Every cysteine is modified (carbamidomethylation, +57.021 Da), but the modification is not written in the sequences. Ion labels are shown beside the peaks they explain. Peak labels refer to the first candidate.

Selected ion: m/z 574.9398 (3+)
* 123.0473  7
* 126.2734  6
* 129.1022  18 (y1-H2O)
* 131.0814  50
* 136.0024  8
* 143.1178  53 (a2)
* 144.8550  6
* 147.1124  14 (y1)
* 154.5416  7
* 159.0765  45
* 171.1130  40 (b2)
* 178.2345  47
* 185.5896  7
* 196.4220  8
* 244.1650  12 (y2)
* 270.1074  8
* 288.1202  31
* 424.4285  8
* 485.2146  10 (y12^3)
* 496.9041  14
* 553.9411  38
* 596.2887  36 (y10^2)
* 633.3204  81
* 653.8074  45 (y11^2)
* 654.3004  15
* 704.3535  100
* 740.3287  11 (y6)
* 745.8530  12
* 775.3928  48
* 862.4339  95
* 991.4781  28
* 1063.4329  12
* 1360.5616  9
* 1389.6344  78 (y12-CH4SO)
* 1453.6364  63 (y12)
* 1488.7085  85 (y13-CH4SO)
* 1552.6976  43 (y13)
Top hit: GLVM(ox)DHGTRHPDM(ox)PK - firm
Theoretical neutral mass: 1721.7978 Da; Precursor mass error: -0.1 ppm; Explained intensity: 42%; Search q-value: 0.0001; Protein's organism: Trichoplusia ni

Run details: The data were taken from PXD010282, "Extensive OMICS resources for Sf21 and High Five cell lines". The study's record names Spodoptera frugiperda and Trichoplusia ni. enzyme=trypsin. Charge deconvolution was applied to those fragments whose charge was readable.